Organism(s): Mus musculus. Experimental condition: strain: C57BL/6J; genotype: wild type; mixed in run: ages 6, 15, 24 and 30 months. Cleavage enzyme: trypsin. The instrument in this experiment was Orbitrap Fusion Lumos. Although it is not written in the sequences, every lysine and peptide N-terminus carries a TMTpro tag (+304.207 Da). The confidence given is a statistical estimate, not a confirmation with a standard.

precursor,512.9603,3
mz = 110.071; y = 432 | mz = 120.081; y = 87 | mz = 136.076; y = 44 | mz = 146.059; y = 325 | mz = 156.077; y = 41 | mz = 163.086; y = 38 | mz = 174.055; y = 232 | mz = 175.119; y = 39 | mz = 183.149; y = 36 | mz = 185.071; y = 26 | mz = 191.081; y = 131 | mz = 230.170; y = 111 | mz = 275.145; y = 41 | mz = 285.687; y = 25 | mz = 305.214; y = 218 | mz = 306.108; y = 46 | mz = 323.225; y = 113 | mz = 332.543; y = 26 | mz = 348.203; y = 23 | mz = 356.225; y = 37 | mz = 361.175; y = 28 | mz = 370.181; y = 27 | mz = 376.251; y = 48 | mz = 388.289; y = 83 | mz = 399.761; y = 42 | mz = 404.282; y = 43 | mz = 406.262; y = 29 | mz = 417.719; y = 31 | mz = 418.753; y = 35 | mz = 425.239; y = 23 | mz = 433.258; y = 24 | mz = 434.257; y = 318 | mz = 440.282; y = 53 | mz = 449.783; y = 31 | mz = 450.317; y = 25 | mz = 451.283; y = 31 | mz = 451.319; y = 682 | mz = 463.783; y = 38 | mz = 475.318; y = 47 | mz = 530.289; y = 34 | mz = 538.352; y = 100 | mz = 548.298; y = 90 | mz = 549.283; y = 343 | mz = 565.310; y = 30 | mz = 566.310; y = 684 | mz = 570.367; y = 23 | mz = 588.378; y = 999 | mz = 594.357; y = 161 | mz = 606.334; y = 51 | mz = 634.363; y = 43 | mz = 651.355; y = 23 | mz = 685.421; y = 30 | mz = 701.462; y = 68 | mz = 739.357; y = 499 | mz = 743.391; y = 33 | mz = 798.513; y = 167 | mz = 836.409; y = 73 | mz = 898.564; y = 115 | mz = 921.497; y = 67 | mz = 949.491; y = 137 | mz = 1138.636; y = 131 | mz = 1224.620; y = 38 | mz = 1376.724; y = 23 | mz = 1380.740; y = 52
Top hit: EDW[Trp->Kynurenin]PLHK (confidence 90%)
Molecular formula: C58[13C]14H111N13[15N]4O19
Precursor error: -0.2 ppm
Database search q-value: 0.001
Organism: Mus musculus
Peaks accounted for: 451.32 y1; 588.38 y2; 701.46 y3; 798.51 y4; 399.76 y4(2+); 434.26 b1; 549.28 b2; 739.36 b3; 836.41 b4; 949.49 b5; 570.37 y2-H2O; 406.26 a1; 921.50 a5; 306.11 DW[Trp->Kynurenin] internal; 348.20 PLH internal; 110.07 H immonium; 305.21 whole tag